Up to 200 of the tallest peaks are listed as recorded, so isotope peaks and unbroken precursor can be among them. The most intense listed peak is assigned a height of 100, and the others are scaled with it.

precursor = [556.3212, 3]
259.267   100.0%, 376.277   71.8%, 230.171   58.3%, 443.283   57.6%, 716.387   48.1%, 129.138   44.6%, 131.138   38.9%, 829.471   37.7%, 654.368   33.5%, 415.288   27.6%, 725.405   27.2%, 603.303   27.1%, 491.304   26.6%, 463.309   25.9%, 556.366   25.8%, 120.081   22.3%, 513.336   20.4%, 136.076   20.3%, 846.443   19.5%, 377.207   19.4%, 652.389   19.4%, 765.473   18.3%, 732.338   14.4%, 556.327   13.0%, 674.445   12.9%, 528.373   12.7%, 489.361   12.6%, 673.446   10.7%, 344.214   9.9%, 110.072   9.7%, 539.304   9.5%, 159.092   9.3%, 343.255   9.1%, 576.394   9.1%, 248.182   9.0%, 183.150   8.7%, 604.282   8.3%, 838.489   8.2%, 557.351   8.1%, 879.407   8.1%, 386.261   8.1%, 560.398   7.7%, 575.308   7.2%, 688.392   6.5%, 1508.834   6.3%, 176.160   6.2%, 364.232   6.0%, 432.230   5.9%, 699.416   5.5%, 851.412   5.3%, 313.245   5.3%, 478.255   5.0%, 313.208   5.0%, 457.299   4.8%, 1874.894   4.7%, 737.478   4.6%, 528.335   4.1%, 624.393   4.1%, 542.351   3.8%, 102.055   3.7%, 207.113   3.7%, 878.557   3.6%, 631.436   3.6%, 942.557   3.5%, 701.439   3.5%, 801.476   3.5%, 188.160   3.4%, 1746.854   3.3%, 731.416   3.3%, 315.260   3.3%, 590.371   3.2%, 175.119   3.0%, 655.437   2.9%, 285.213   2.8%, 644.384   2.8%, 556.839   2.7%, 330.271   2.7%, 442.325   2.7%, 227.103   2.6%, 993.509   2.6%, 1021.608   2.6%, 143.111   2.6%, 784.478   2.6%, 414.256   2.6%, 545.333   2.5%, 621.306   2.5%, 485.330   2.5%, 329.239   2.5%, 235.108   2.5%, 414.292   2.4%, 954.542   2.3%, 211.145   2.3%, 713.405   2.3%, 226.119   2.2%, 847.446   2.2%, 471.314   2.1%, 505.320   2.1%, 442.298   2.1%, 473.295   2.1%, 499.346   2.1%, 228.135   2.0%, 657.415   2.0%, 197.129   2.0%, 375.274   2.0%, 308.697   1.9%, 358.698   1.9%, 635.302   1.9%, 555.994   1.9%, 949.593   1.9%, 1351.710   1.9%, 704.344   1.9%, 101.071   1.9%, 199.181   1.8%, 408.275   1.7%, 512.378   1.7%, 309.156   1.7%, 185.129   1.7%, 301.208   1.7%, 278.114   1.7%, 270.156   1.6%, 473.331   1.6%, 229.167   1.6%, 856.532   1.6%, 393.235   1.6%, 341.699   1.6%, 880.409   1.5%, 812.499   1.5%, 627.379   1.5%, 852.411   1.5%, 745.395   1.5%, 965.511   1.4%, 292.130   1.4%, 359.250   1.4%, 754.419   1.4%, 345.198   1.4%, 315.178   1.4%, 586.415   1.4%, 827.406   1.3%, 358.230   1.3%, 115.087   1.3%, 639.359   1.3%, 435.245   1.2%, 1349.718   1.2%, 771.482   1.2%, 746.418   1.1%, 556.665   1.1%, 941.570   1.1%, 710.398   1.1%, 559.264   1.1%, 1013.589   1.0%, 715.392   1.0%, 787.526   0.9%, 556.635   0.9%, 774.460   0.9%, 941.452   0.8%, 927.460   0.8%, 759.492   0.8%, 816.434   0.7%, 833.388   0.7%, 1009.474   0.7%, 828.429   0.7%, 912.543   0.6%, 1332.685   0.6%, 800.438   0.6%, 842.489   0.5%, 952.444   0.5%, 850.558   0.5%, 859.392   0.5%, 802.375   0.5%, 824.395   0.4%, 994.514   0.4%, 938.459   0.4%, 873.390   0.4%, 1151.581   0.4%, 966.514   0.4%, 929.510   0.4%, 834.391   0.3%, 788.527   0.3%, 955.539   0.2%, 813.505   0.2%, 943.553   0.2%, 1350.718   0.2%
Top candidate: (+229.16)-M(+15.99)PELIIAYDK(+229.16), probability 0.99
Elemental formula: C71[13C]8H129N13[15N]2O21S
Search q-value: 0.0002
Source protein: Septation ring formation regulator EzrA (ezrA, O34894)
Precursor neutral mass: 1665.942 Da
Residues whose order the peaks leave open: P2-E3
Peak annotations:
  102.055 immonium E
  129.138 reporter ion
  131.138 reporter ion
  136.076 immonium Y
  230.171 intact tag
  359.250 y1-NH3
  376.277 y1
  377.207 b1
  473.295 y2-H2O
  491.304 y2
  539.304 b3-CH4SO
  556.327 precursor^3
  556.665 precursor^3 isotope
  575.308 a3
  603.303 b3
  652.389 b4-CH4SO
  654.368 y3
  688.392 a4
  716.387 b4
  725.405 y4
  765.473 b5-CH4SO
  801.476 a5
  829.471 b5
  838.489 y5
  878.557 b6-CH4SO
  942.557 b6
  943.553 b6 isotope
  949.593 b7-CH4SO
  1013.589 b7

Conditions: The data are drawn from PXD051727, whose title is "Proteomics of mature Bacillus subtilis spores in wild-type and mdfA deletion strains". The analysed material came from Bacillus subtilis PY79. Sample details: strain: PY79; material: mature spores; extract: high pH reversed-phase peptide fraction; fraction: 4. Enzyme: trypsin. Spectrometer: Orbitrap Fusion.